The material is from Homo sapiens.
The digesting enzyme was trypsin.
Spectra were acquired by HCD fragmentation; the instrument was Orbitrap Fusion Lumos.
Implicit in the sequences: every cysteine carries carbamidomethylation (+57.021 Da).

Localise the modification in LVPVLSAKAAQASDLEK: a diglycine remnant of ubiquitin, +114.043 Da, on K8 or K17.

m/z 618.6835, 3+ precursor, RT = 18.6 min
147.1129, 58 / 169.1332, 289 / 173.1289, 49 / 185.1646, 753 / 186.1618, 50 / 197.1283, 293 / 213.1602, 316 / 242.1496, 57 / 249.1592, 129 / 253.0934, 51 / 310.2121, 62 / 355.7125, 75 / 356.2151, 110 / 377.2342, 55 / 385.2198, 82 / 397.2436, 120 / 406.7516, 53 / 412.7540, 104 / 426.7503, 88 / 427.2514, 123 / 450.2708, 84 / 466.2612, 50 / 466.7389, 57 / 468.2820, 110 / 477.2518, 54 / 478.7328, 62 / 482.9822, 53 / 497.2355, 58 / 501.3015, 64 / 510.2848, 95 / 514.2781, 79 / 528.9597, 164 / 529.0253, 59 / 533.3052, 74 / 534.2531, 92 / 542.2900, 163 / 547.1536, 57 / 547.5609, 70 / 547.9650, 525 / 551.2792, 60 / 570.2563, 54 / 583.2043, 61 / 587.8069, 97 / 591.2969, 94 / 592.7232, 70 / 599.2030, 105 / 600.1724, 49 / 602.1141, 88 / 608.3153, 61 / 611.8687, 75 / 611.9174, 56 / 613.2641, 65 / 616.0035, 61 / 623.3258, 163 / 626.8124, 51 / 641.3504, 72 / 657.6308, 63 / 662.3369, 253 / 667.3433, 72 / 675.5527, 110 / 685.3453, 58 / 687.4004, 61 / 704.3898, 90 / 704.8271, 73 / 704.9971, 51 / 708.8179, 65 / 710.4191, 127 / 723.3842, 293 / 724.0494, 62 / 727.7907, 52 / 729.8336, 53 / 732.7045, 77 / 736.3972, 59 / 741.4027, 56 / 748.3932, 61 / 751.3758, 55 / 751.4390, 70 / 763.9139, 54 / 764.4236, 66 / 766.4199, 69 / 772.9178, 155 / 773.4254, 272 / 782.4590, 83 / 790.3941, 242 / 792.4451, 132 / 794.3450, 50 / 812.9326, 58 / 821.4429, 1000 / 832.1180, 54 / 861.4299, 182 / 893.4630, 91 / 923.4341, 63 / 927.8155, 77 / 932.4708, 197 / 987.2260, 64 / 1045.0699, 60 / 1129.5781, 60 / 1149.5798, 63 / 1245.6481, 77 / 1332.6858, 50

It is on K8, making the peptide LVPVLSAK(+114.04)AAQASDLEK. Agreement with y6 at 662.3369, y7 at 790.3941 and y9 at 932.4708 is found for K8 but not for K17.

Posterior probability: 0.99
Assignments: 147.1129 [y1]; 185.1646 [a2]; 213.1602 [b2]; 310.2121 [b3]; 385.2198 [internal-AK(+114.04)A]; 397.2436 [internal-PVLS]; 466.7389 [y9 2+]; 468.2820 [internal-PVLSA]; 547.9650 [y15 3+]; 587.8069 [y10 2+]; 591.2969 [y5]; 623.3258 [y11 2+]; 662.3369 [y6]; 710.4191 [internal-PVLSAK(+114.04)]; 723.3842 [y13 2+]; 763.9139 [y14-H2O 2+]; 772.9178 [y14 2+]; 773.4254 [y14 2+ 13C]; 790.3941 [y7]; 812.9326 [y15-NH3 2+]; 821.4429 [y15 2+]; 861.4299 [y8]; 932.4708 [y9]; 1245.6481 [y11]; 1332.6858 [y12]